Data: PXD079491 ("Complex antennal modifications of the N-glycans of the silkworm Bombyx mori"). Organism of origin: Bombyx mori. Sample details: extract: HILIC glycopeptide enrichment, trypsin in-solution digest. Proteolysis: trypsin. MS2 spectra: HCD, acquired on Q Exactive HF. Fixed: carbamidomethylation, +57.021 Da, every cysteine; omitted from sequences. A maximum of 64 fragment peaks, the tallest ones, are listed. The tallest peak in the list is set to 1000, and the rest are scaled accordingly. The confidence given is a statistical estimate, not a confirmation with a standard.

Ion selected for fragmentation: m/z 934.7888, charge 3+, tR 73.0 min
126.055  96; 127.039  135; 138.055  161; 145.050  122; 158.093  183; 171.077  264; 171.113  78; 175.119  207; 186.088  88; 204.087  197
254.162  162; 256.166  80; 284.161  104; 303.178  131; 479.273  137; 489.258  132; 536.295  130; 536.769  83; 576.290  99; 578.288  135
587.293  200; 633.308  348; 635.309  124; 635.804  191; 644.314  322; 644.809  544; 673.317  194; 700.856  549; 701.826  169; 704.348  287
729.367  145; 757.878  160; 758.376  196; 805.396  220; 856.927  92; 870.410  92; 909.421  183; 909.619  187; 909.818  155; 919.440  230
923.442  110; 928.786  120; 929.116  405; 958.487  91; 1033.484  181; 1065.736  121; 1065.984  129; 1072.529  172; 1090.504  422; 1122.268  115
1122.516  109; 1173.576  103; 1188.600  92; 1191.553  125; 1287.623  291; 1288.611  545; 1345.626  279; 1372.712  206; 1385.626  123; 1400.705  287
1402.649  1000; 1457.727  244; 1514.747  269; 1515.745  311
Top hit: RPPQGPPGGGGNTNIGGPTGNNTAGSWQR
Probability correct: 0.99
Also possible: none in contention
Modifications: none
Precursor mass error: +3.7 ppm
Explained intensity: 81%
Backbone bonds with an ion: 21 of 28
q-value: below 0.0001
Organism: Bombyx mori
Measured neutral mass: 2801.345 Da
Residues the ladder does not order: R1-P2, P3-Q4, P6-G11
Peaks accounted for:
126.055  96 "?"; 127.039  135 "?"; 138.055  161 "?"; 145.050  122 "?"; 158.093  183 "y1-NH3"; 171.077  264 "?"; 171.113  78 "internal IG"; 175.119  207 "y1"; 186.088  88 "internal QG"; 204.087  197 "?"
254.162  162 "b2"; 256.166  80 "?"; 284.161  104 "?"; 303.178  131 "y2"; 479.273  137 "b4"; 489.258  132 "y3"; 536.295  130 "b5"; 536.769  83 "b12++"; 576.290  99 "y4"; 578.288  135 "b13-H2O++"
587.293  200 "b13++"; 633.308  348 "y5"; 635.309  124 "b14-H2O++"; 635.804  191 "b14-NH3++"; 644.314  322 "b14++"; 644.809  544 "y12++"; 673.317  194 "y13++"; 700.856  549 "b15++"; 701.826  169 "y14++"; 704.348  287 "y6"
729.367  145 "b16++"; 757.878  160 "b17++"; 758.376  196 "y15++"; 805.396  220 "y7"; 856.927  92 "b19++"; 870.410  92 "?"; 909.421  183 "?"; 909.619  187 "?"; 909.818  155 "?"; 919.440  230 "y8"
923.442  110 "?"; 928.786  120 "precursor-H2O+++"; 929.116  405 "precursor-NH3+++"; 958.487  91 "b11"; 1033.484  181 "y9"; 1065.736  121 "?"; 1065.984  129 "?"; 1072.529  172 "b12"; 1090.504  422 "y10"; 1122.268  115 "?"
1122.516  109 "?"; 1173.576  103 "b13"; 1188.600  92 "?"; 1191.553  125 "y11"; 1287.623  291 "b14"; 1288.611  545 "y12"; 1345.626  279 "y13"; 1372.712  206 "a15"; 1385.626  123 "y14-NH3"; 1400.705  287 "b15"
1402.649  1000 "y14"; 1457.727  244 "b16"; 1514.747  269 "b17"; 1515.745  311 "y15"